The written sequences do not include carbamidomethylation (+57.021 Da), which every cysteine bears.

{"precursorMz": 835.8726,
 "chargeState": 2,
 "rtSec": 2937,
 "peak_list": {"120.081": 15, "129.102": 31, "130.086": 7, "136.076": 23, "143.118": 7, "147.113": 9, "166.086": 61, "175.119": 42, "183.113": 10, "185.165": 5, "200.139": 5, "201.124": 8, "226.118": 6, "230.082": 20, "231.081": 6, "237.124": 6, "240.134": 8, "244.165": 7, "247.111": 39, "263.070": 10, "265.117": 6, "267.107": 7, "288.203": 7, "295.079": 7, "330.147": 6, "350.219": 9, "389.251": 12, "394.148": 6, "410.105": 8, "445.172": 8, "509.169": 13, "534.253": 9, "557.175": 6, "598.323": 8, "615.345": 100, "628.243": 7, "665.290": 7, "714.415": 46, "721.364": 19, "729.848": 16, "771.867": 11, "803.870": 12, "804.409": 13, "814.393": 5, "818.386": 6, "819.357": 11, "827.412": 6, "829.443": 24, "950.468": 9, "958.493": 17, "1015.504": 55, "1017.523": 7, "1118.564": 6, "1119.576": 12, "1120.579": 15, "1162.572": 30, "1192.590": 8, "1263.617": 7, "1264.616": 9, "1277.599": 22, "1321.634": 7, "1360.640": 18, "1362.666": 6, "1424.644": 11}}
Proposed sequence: VM(ox)M(ox)DFGEDVPETLR (confidence 0.99)
Modifications: oxidation on M2 and oxidation on M3
Formula: C70H111N17O26S2
Monoisotopic mass: 1669.7328 Da
Precursor error: -1.3 ppm
Ions assigned:
mz,ion
615.35,y5
1015.50,y9
714.42,y6
175.12,y1
247.11,b2
1162.57,y10
829.44,y7
1277.60,y11
1360.64,y12-CH4SO
958.49,y8
120.08,F immonium
509.17,b4
389.25,y3
803.87,p-CH4SO++
1424.64,y12
263.07,int. M(ox)D
183.11,b2-CH4SO
598.32,y5-NH3
445.17,b4-CH4SO
410.11,int. M(ox)M(ox)D
295.08,int. M(ox)M(ox)
288.20,y2
330.15,b3-CH4SO
557.18,int. M(ox)M(ox)DF
394.15,b3

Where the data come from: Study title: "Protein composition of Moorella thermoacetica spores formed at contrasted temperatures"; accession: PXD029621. The sample is from Moorella thermoacetica ATCC 39073. Conditions of this sample: strain: ATCC 39073; material: spores; treatment: sporulation at 55 °C; medium: meat liver agar; extract: total spore protein extract. Digest: trypsin. Precursors were fragmented using HCD; instrument: Exactive Plus.